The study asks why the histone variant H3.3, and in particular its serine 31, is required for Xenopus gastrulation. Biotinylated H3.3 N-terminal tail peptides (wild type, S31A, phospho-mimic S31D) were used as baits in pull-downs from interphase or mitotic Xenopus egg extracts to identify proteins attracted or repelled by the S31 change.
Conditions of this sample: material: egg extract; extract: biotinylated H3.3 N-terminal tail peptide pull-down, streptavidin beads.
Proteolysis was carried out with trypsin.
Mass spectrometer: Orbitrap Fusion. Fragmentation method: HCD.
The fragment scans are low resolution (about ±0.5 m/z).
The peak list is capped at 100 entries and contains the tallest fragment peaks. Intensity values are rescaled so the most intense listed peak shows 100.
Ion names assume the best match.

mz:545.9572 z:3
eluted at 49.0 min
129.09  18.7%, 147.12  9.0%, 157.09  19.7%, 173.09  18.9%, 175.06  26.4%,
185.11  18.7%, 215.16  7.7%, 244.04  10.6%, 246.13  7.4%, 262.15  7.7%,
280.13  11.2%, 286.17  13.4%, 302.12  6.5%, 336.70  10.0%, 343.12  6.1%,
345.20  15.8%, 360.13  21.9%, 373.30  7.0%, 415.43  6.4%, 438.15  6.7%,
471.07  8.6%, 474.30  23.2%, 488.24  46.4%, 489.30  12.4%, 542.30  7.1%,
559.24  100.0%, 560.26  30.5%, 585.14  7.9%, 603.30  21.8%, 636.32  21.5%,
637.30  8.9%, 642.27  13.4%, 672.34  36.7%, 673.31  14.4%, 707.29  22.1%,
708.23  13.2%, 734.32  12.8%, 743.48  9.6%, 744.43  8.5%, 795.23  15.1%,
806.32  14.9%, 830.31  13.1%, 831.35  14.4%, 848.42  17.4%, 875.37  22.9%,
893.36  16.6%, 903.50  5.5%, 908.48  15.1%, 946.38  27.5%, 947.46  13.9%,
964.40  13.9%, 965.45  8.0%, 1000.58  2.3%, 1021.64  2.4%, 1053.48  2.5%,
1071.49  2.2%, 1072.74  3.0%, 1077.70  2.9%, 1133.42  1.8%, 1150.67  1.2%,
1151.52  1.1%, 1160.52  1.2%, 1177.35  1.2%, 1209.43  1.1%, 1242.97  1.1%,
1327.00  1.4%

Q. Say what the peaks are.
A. 175.06: y1, 246.13: y2, 360.13: y3, 488.24: y4, 559.24: y5, 280.13: y5^2+, 672.34: y6, 336.70: y6^2+, 743.48: y7, 830.31: y8, 1000.58: y10, 1071.49: y11, 173.09: b2, 244.04: b3, 636.32: b7, 707.29: b8, 806.32: b9, 893.36: b10, 964.40: b11, 1077.70: b12, 157.09: y1-H2O, 343.12: y3-NH3, 542.30: y5-NH3, 1053.48: y11-H2O, 345.20: b8-H2O^2+, 875.37: b10-H2O, 438.15: b10-H2O^2+, 946.38: b11-H2O, 489.30: y4 isotope, 560.26: y5 isotope, 637.30: b7 isotope, 673.31: y6 isotope, 708.23: b8 isotope, 947.46: b11-H2O isotope, 965.45: b11 isotope

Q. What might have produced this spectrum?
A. DGAAIHAAVSAIAQNAR, probability 99%